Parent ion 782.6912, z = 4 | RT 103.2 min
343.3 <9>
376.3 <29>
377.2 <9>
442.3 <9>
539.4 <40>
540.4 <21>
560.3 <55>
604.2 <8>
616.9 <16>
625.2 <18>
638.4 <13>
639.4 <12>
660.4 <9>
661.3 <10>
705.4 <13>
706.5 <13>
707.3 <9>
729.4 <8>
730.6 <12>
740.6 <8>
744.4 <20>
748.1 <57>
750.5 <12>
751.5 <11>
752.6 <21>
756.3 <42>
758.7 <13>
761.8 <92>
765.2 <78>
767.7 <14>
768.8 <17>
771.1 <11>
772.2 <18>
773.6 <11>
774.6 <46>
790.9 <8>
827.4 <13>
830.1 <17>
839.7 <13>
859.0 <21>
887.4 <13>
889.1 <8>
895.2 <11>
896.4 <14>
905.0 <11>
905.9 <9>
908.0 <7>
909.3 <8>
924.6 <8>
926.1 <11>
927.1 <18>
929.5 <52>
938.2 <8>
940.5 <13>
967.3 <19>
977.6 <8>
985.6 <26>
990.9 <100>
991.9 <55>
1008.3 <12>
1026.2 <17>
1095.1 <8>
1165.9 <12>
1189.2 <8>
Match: (+229.16)-IVAERPGTNSTGPAPMAPPRAPGPLSK(+229.16) - 98%
PTMs: a TMT 6/10/11-plex tag on the N-terminus and a TMT 6/10/11-plex tag on K27
Elemental formula: C132[13C]8H233N37[15N]2O39S
Precursor mass error: -0.7 ppm
Matched intensity: 20%
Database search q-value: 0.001
Source protein: Transcription intermediary factor 1-beta (TRIM28, Q13263)
Species: Homo sapiens
Stretches of unproven order: A3-R5, P6-T11, G12-A14, P18-A21, G23-S26
Ion assignments: 376.3 y1 +K(+229.16), 730.6 y5, 827.4 y6 +P, 660.4 y11^2+, 774.6 y13^2+ +PM, 887.4 y16^2+ +GPA, 1165.9 y22^2+, 929.5 y26^3+, 343.3 b1 +(+229.16)-I, 442.3 b2 +V, 790.9 b14^2+, 839.7 b15^2+ +P, 905.0 b16^2+ +M, 940.5 b17^2+ +A, 924.6 a7, 377.2 y1 13C

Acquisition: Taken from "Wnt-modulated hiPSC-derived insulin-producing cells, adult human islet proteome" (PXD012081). organism=Homo sapiens. Sample details: run type: fraction series; material: hiPSC-derived pancreatic endocrine cells and adult pancreatic islets (mixed in TMT pool); extract: basic pH reversed-phase peptide fraction. The proteins had been digested by trypsin. Recorded with CID fragmentation (instrument: Orbitrap Fusion). Fragment masses are of low resolution, good to about 0.5 m/z.